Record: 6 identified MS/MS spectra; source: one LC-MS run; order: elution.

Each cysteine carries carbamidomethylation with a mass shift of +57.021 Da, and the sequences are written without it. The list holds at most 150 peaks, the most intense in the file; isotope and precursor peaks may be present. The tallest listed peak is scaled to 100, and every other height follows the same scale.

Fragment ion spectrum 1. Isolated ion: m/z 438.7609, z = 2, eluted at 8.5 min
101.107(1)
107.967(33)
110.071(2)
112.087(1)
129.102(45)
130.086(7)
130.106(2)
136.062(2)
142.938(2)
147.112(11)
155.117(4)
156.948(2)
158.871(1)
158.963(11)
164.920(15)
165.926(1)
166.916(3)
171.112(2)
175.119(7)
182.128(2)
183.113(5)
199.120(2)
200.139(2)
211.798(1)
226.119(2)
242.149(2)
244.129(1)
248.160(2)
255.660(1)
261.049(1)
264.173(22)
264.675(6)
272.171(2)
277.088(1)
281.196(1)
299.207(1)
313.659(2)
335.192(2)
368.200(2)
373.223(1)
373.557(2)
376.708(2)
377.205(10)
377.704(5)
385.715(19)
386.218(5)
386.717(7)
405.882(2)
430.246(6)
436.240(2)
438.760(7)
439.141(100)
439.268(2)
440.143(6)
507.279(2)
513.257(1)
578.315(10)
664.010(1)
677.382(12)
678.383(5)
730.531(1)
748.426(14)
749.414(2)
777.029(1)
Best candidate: KAVAATSTK - high
Cleavages seen: 8 of 8
Source protein: SEC23-interacting protein (SEC23IP, Q9Y6Y8)
Position in protein: 715-723
Taxon: Homo sapiens
Labelled peaks: 147.11: y1, 248.16: y2, 335.19: y3, 436.24: y4, 507.28: y5, 578.32: y6, 677.38: y7, 748.43: y8, 200.14: b2, 299.21: b3, 129.10: y1-18, 130.09: y1-17, 182.13: b2-18, 183.11: b2-17, 281.20: b3-18, 101.11: a1, 430.25: parent-17^2+, 438.76: parent^2+, 226.12: AAT-18 internal, 242.15: AVA internal, 244.13: AAT internal, 130.11: y1-18 isotope, 678.38: y7 isotope

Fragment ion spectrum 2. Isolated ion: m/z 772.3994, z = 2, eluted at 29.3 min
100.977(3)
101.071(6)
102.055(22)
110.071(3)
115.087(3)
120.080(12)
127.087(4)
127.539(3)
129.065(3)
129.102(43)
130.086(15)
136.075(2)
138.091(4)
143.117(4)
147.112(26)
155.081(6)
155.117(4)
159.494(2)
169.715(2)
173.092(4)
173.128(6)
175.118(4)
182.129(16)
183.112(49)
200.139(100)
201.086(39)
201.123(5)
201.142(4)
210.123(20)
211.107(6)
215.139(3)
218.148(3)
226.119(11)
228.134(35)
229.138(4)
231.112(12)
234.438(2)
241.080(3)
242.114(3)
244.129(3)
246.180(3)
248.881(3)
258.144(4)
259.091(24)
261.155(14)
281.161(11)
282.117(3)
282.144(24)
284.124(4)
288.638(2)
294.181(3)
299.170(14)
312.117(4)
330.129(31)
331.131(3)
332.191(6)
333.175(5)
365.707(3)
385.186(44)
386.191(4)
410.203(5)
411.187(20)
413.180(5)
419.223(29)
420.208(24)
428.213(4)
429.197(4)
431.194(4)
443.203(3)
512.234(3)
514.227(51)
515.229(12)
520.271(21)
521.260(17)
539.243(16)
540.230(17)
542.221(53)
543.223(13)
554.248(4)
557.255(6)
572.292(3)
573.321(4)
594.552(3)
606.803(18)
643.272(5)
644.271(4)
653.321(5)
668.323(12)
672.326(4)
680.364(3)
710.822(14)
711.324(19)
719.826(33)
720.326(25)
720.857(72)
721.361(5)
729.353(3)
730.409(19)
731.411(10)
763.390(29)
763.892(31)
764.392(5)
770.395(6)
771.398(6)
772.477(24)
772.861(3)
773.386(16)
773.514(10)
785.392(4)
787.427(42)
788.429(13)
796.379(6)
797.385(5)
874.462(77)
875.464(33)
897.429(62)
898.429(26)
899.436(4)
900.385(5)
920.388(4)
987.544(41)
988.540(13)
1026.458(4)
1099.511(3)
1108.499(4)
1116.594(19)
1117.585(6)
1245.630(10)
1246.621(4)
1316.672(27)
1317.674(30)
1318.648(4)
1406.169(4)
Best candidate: QVAEEISGPLTSANK - high
Cleavages seen: 12 of 14
Source protein: Flotillin-1 (FLOT1, O75955)
Position in protein: 363-377
Taxon: Homo sapiens
Labelled peaks: 147.11: y1, 261.16: y2, 332.19: y3, 419.22: y4, 520.27: y5, 730.41: y7, 365.71: y7^2+, 787.43: y8, 874.46: y9, 987.54: y10, 1116.59: y11, 1245.63: y12, 1316.67: y13, 228.13: b2, 299.17: b3, 428.21: b4, 557.26: b5, 129.10: y1-18, 130.09: y1-17, 244.13: y2-17, 770.40: y8-17, 210.12: b2-18, 211.11: b2-17, 281.16: b3-18, 282.14: b3-17, 410.20: b4-18, 411.19: b4-17, 539.24: b5-18, 540.23: b5-17, 796.38: b8-18, 101.07: a1, 200.14: a2, 763.39: parent-18^2+, 763.89: parent-17^2+, 127.09: GP-28 internal, 155.08: GP internal, 173.09: AE-28 internal, 173.13: IS-28 internal, 183.11: IS-18 internal, 201.09: AE internal, 201.12: IS internal, 215.14: LT internal, 241.08: EE-18 internal, 242.11: SGP internal, 258.14: ISG internal, 259.09: EE internal, 312.12: AEE-18 internal, 330.13: AEE internal, 429.20: VAEE internal, 102.06: imm E, 201.14: a2 isotope, 229.14: b2 isotope, 331.13: AEE internal isotope, 731.41: y7 isotope, 764.39: parent-17^2+ isotope, 771.40: y8-17 isotope, 788.43: y8 isotope, 797.39: b8-18 isotope, 875.46: y9 isotope, 988.54: y10 isotope, 1317.67: y13 isotope

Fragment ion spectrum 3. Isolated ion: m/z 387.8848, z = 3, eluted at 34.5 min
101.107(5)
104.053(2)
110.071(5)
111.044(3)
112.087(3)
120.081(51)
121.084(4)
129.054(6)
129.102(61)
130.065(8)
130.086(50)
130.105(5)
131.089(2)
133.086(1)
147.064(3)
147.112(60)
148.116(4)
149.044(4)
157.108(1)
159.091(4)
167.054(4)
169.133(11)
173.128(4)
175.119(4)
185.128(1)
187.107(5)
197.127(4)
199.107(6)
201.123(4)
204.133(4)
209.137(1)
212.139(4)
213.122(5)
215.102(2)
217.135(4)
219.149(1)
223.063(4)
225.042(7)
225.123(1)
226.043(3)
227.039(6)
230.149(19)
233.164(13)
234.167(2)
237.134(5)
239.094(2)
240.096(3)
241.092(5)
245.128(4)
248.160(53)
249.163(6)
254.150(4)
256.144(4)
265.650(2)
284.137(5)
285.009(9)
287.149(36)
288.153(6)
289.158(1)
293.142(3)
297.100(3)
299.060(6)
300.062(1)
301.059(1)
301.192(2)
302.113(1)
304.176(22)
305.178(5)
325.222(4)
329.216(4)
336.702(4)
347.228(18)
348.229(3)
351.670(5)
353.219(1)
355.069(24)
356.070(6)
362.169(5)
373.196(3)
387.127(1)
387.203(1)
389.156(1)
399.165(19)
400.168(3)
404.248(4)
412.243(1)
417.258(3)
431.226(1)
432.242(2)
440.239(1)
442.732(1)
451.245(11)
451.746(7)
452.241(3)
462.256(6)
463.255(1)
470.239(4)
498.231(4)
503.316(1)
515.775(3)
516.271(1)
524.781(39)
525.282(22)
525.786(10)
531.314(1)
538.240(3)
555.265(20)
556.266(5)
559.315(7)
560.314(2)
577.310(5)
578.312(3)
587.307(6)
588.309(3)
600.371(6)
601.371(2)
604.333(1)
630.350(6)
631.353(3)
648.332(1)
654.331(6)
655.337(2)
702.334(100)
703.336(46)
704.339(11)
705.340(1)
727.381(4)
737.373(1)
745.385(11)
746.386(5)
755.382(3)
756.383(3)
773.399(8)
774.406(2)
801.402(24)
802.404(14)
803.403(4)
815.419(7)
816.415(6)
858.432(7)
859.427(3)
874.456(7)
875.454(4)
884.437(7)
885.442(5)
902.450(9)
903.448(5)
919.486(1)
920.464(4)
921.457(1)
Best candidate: LFRPWDVTK - high
Cleavages seen: 8 of 8
Source protein: Ubiquitin-like modifier-activating enzyme 1 (UBA1, P22314)
Position in protein: 518-526
Taxon: Homo sapiens
Labelled peaks: 147.11: y1, 248.16: y2, 347.23: y3, 462.26: y4, 648.33: y5, 745.39: y6, 373.20: y6^2+, 451.25: y7^2+, 524.78: y8^2+, 417.26: b3, 209.14: b3^2+, 815.42: b6, 129.10: y1-18, 130.09: y1-17, 230.15: y2-18, 329.22: y3-18, 727.38: y6-18, 442.73: y7-17^2+, 515.78: y8-18^2+, 233.16: a2, 399.17: PWD internal, 440.24: RPW internal, 498.23: PWDV internal, 555.27: RPWD internal, 587.31: FRPW internal, 101.11: imm K, 112.09: imm R-17, 120.08: imm F, 159.09: imm W, 121.08: imm F isotope, 130.11: y1-18 isotope, 131.09: y1-17 isotope, 148.12: y1 isotope, 234.17: a2 isotope, 249.16: y2 isotope, 348.23: y3 isotope, 400.17: PWD internal isotope, 451.75: y7^2+ isotope, 463.26: y4 isotope, 516.27: y8-18^2+ isotope, 525.28: y8^2+ isotope, 525.79: y8^2+ 2nd isotope, 556.27: RPWD internal isotope, 588.31: FRPW internal isotope, 746.39: y6 isotope, 816.42: b6 isotope

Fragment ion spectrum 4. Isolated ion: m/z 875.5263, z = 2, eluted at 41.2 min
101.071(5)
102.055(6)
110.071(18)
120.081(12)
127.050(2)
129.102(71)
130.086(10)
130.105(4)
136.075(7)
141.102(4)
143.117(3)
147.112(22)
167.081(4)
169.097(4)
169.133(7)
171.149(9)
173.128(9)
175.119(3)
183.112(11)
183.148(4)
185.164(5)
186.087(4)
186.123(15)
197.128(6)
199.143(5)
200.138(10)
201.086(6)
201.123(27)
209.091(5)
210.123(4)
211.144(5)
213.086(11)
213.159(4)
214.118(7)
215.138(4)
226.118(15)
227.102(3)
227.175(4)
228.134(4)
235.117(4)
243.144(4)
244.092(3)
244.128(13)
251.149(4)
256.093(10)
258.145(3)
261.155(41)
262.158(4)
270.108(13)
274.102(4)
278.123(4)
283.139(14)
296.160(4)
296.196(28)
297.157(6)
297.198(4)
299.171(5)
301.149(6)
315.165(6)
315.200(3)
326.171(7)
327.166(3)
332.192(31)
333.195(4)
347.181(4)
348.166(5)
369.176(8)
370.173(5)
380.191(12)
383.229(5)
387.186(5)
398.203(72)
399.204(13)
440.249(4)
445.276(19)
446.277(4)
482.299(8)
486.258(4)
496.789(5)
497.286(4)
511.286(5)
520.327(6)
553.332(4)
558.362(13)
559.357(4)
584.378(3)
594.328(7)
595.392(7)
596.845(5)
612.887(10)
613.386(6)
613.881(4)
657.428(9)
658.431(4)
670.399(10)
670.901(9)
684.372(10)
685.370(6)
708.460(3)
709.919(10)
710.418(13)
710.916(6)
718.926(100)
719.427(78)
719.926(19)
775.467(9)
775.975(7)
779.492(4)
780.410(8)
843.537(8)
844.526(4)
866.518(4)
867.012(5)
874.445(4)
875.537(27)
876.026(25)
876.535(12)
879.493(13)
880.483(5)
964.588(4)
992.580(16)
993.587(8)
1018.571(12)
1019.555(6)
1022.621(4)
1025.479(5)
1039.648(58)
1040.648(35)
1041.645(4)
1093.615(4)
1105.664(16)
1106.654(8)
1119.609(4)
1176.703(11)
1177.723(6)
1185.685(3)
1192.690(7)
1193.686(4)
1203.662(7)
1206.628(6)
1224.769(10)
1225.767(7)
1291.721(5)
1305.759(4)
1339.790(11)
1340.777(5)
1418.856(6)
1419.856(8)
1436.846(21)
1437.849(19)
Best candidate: LSLPN[Deamidated]GKPVSVVLLANK - high
Cleavages seen: 12 of 16
Source protein: Ras-related protein Rab-38 (RAB38, P57729)
Position in protein: 112-128
Taxon: Homo sapiens
Labelled peaks: 147.11: y1, 261.16: y2, 332.19: y3, 445.28: y4, 558.36: y5, 657.43: y6, 1039.65: y10, 520.33: y10^2+, 584.38: y11^2+, 1224.77: y12, 612.89: y12^2+, 1339.79: y13, 670.40: y13^2+, 1436.85: y14, 718.93: y14^2+, 775.47: y15^2+, 201.12: b2, 1093.62: b11, 1192.69: b12, 596.85: b12^2+, 1418.86: b14, 129.10: y1-18, 130.09: y1-17, 243.14: y2-18, 244.13: y2-17, 315.17: y3-17, 1022.62: y10-17, 709.92: y14-18^2+, 710.42: y14-17^2+, 183.11: b2-18, 296.20: b3-18, 173.13: a2, 866.52: parent-18^2+, 867.01: parent-17^2+, 169.13: PV-28 internal, 171.15: VV-28 internal, 183.15: LP-28 internal, 185.16: VL-28 internal, 186.09: AN internal, 186.12: GK internal, 197.13: PV internal, 199.14: VV internal, 211.14: LP internal, 213.09: PN[Deamidated] internal, 213.16: VL internal, 227.18: LL internal, 270.11: PN[Deamidated]G internal, 299.17: LAN internal, 301.15: N[Deamidated]GK internal, 326.17: LPN[Deamidated] internal, 383.23: PVSV internal, 398.20: PN[Deamidated]GK internal, 482.30: PVSVV internal, 130.11: y1-18 isotope, 262.16: y2 isotope, 297.20: b3-18 isotope, 333.20: y3 isotope, 399.20: PN[Deamidated]GK internal isotope, 446.28: y4 isotope, 613.39: y12^2+ isotope, 658.43: y6 isotope, 670.90: y13^2+ isotope, 710.92: y14-17^2+ isotope, 719.43: y14^2+ isotope, 719.93: y14^2+ 2nd isotope, 775.98: y15^2+ isotope, 1040.65: y10 isotope, 1041.65: y10 2nd isotope, 1193.69: b12 isotope, 1225.77: y12 isotope, 1419.86: b14 isotope, 1437.85: y14 isotope

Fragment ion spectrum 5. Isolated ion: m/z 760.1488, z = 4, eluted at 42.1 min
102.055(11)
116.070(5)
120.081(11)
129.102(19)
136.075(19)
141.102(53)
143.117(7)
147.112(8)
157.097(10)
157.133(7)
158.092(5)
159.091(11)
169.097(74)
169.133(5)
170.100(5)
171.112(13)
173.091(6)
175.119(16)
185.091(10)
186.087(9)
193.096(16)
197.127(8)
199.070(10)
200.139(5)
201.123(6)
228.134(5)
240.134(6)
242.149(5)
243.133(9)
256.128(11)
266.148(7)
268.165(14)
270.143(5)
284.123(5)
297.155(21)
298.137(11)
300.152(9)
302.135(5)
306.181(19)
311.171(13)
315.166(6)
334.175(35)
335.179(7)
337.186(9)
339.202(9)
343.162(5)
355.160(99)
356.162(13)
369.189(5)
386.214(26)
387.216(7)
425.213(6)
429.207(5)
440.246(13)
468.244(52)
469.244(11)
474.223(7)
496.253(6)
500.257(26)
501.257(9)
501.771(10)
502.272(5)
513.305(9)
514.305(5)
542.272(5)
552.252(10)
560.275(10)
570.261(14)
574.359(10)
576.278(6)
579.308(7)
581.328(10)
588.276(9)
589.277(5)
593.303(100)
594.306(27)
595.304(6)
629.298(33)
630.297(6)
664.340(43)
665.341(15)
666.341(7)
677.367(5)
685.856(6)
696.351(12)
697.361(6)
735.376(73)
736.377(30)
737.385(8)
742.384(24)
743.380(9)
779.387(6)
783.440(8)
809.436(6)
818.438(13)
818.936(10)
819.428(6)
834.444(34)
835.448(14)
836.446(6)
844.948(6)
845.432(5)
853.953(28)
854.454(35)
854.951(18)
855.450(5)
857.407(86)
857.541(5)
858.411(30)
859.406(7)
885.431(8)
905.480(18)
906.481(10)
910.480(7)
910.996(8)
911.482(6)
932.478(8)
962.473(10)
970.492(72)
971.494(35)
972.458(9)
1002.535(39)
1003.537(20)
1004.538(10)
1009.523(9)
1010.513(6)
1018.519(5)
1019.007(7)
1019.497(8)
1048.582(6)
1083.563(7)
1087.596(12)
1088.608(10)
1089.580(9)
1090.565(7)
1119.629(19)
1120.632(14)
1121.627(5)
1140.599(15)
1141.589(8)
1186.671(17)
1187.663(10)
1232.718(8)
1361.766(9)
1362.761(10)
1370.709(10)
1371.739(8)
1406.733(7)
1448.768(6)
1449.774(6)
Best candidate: LGGSSWPGYVRPLPPAAIESPAVAAPAYSR - high
Cleavages seen: 16 of 29
Source protein: Heat shock protein beta-1 (HSPB1, P04792)
Position in protein: 46-75
Taxon: Homo sapiens
Labelled peaks: 175.12: y1, 425.21: y3, 496.25: y4, 593.30: y5, 297.16: y5^2+, 664.34: y6, 735.38: y7, 834.44: y8, 905.48: y9, 1002.54: y10, 501.77: y10^2+, 171.11: b2, 228.13: b3, 315.17: b4, 588.28: b6, 1370.71: b13, 685.86: b13^2+, 818.44: b16^2+, 853.95: b17^2+, 158.09: y1-17, 576.28: y5-17, 570.26: b6-18, 809.44: b16-18^2+, 844.95: b17-18^2+, 845.43: b17-17^2+, 1009.52: b20-18^2+, 143.12: a2, 200.14: a3, 240.13: PAA internal, 242.15: AVA internal, 256.13: SPA internal, 266.15: PPA internal, 268.17: PAV internal, 311.17: AAPA internal, 337.19: PPAA internal, 339.20: PAVA internal, 579.31: PPAAIE internal, 102.06: imm E, 136.08: imm Y, 159.09: imm W, 502.27: y10^2+ isotope, 589.28: b6 isotope, 594.31: y5 isotope, 595.30: y5 2nd isotope, 665.34: y6 isotope, 666.34: y6 2nd isotope, 736.38: y7 isotope, 737.39: y7 2nd isotope, 818.94: b16^2+ isotope, 835.45: y8 isotope, 836.45: y8 2nd isotope, 854.45: b17^2+ isotope, 854.95: b17^2+ 2nd isotope, 855.45: b17^2+ 3rd isotope, 906.48: y9 isotope, 1003.54: y10 isotope, 1004.54: y10 2nd isotope

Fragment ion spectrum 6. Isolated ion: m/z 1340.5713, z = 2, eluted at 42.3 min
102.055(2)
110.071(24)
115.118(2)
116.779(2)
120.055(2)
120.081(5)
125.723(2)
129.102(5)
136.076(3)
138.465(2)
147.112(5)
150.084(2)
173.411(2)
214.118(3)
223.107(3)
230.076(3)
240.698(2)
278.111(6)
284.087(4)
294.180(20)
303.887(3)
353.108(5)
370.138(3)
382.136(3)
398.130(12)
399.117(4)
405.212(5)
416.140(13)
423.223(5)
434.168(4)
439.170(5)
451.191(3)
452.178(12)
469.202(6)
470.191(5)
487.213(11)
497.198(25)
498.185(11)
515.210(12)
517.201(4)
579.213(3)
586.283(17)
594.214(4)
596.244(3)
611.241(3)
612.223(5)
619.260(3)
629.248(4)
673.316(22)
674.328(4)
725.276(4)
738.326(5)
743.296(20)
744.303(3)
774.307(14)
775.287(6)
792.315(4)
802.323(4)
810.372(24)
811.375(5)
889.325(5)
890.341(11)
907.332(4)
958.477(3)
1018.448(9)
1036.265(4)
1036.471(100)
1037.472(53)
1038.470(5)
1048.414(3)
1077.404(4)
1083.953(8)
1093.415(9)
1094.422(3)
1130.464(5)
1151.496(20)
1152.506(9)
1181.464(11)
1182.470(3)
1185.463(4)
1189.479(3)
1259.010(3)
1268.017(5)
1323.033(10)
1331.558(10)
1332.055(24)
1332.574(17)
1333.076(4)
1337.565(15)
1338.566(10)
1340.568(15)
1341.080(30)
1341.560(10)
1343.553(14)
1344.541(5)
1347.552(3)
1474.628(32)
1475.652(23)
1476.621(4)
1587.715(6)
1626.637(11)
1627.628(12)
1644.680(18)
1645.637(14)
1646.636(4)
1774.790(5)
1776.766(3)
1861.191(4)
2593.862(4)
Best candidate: EGDNVNYDWIHWDPEHSYEFK - high
Cleavages seen: 16 of 20
Source protein: 1,4-alpha-glucan-branching enzyme (GBE1, Q04446)
Position in protein: 167-187
Taxon: Homo sapiens
Labelled peaks: 147.11: y1, 294.18: y2, 423.22: y3, 586.28: y4, 673.32: y5, 810.37: y6, 1036.47: y8, 1151.50: y9, 1337.57: y10, 1474.63: y11, 1587.72: y12, 416.14: b4, 515.21: b5, 629.25: b6, 792.32: b7, 907.33: b8, 1093.42: b9, 1343.55: b11, 1644.68: b13, 129.10: y1-18, 405.21: y3-18, 1018.45: y8-18, 284.09: b3-18, 398.13: b4-18, 399.12: b4-17, 497.20: b5-18, 498.19: b5-17, 611.24: b6-18, 612.22: b6-17, 774.31: b7-18, 775.29: b7-17, 889.33: b8-18, 1189.48: b10-17, 1626.64: b13-18, 1627.63: b13-17, 1185.46: b19-17^2+, 1259.01: b20-17^2+, 102.06: a1, 487.21: a5, 1331.56: parent-18^2+, 1332.06: parent-17^2+, 1340.57: parent^2+, 214.12: NV internal, 230.08: DN internal, 278.11: NY internal, 439.17: HWD internal, 451.19: PEHS internal, 517.20: EHSY internal, 743.30: PEHSYE internal, 110.07: imm H, 120.08: imm F, 136.08: imm Y, 744.30: PEHSYE internal isotope, 811.38: y6 isotope, 1037.47: y8 isotope, 1038.47: y8 2nd isotope, 1094.42: b9 isotope, 1152.51: y9 isotope, 1338.57: y10 isotope, 1341.08: parent^2+ isotope

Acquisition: Derived from Homo sapiens. The sample: run type: fraction series; strain: HCCLM3; material: cells; health: hepatocellular carcinoma; method: Q Exactive, data-dependent LC-MS/MS. Frag. method: HCD.